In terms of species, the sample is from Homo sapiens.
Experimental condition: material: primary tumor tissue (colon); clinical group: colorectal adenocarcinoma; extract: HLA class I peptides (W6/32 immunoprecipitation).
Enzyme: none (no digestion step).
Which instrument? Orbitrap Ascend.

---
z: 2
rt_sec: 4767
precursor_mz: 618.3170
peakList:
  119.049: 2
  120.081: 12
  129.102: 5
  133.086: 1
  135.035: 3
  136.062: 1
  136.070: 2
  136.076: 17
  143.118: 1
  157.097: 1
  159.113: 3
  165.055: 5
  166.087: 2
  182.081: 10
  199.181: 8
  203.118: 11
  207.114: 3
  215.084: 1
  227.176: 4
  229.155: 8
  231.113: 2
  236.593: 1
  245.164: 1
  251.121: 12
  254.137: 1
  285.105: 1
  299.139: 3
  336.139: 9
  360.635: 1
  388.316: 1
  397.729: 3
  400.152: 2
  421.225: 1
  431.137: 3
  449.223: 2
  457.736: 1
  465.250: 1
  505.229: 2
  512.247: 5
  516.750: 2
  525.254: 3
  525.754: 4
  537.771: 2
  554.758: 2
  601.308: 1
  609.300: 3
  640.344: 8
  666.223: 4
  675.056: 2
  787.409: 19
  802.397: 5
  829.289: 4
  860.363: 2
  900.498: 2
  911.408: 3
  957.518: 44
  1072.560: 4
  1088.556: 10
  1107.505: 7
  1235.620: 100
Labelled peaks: 182.081 [y1 +Y], 512.247 [y4 +SSR], 640.344 [y5 +K], 787.409 [y6 +F], 900.498 [y7 +L], 957.518 [y8 +G], 1088.556 [y9 +M], 336.139 [b3 +FMG], 449.223 [b4 +L], 251.121 [a2], 421.225 [a4], 1235.620 [parent], 120.081 [F immonium], 136.076 [Y immonium]
Possible peptides:
  FMGLFKSSRY | 99%
PTMs: none | Mass error: +2.1 ppm | Matched intensity: 66% | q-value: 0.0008 | Protein match: Beta/gamma crystallin domain-containing protein 1 (CRYBG1, Q9Y4K1) | Organism: Homo sapiens | Measured neutral mass: 1234.619 Da | Residues the ladder does not order: S7-R9